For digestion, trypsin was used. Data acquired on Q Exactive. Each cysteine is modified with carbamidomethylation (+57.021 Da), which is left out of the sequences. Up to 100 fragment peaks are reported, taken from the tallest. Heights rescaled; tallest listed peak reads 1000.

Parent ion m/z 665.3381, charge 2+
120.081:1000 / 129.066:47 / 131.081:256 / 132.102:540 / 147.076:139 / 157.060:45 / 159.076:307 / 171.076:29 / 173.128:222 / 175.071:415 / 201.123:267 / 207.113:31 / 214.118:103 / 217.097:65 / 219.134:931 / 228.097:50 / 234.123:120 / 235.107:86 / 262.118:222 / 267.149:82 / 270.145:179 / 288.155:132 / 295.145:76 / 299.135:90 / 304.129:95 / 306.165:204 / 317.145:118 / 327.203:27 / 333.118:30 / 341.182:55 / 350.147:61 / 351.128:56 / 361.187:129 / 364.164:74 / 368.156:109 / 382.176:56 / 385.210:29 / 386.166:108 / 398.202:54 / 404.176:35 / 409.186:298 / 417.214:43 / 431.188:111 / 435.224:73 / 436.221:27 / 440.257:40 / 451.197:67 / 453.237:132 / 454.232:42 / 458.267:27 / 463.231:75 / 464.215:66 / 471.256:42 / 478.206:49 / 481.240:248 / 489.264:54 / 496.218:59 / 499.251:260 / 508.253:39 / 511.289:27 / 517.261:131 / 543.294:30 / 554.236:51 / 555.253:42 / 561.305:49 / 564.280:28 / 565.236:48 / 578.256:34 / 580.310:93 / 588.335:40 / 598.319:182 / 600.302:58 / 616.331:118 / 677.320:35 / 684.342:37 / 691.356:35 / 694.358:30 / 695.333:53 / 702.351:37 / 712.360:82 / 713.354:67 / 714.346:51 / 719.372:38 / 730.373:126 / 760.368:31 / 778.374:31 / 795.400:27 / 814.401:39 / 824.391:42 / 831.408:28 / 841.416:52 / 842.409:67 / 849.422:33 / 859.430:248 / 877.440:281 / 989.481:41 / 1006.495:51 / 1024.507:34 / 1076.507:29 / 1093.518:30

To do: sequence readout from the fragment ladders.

From precursor m/z 665.3381 and charge 2+, the neutral mass comes to 1328.662 Da.

y series, read from the C-terminus, beginning at water plus a proton (19.018):
y1 132.102: +113.084 = L/I
y2 219.134: +87.032 = S
y3 306.165: +87.031 = S
y4 453.237: +147.072 = F
y5 600.302: +147.065 = F
y6 714.346: +114.044 = N
Step from the last y ion to MH+: 615.32 = residues not identified by this step

b ions read from the N-terminal end; the starting point is a proton (1.007):
b2 159.076: +158.069 = a gap that fits A + S, or G + T (order open)
b4 317.145: +158.069 = a gap that fits A + S, or G + T (order open)
b5 404.176: +87.031 = S
b6 517.261: +113.085 = L/I
b7 616.331: +99.070 = V
b8 730.373: +114.042 = N
b9 877.440: +147.067 = F
b10 1024.507: +147.067 = F
Gap between the last b ion and the whole peptide (MH+, less water): 287.15 = a gap that fits M + R (order open)

So far the sequence reads {158.069}{158.069}SLVNFFSSL, with masses in place of the unread parts. L = Leu or Ile.

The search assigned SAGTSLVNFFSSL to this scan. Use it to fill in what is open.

158.069: SA, 158.069 by calculation
158.069: GT, 158.069 by calculation
Peptide mass: 1328.661 Da (calculated).

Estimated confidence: 99%
Interpreted peaks:
- 120.081: immonium F
- 129.066: internal AG
- 131.081: a(2)+
- 132.102: y(1)+
- 147.076: internal SS-CO
- 157.060: internal SS-H2O
- 159.076: b(2)+
- 175.071: internal SS
- 201.123: y(2)-H2O+
- 207.113: internal FS-CO
- 214.118: internal VN
- 217.097: internal FS-H2O
- 219.134: y(2)+
- 234.123: internal NF-CO
- 235.107: internal FS
- 262.118: internal NF
- 267.149: internal FF-CO
- 288.155: y(3)-H2O+
- 295.145: internal FF
- 299.135: b(4)-H2O+
- 306.165: y(3)+
- 317.145: b(4)+
- 327.203: internal LVN
- 361.187: internal VNF
- 364.164: internal FFS-H2O
- 382.176: internal FFS
- 386.166: b(5)-H2O+
- 404.176: b(5)+
- 409.186: internal NFF
- 435.224: y(4)-H2O+
- 453.237: y(4)+
- 489.264: a(6)+
- 496.218: internal NFFS
- 499.251: b(6)-H2O+
- 508.253: internal VNFF
- 517.261: b(6)+
- 588.335: a(7)+
- 598.319: b(7)-H2O+
- 600.302: y(5)+
- 616.331: b(7)+
- 712.360: b(8)-H2O+
- 714.346: y(6)+
- 730.373: b(8)+
- 795.400: y(7)-H2O+
- 859.430: b(9)-H2O+
- 877.440: b(9)+
- 1006.495: b(10)-H2O+
- 1024.507: b(10)+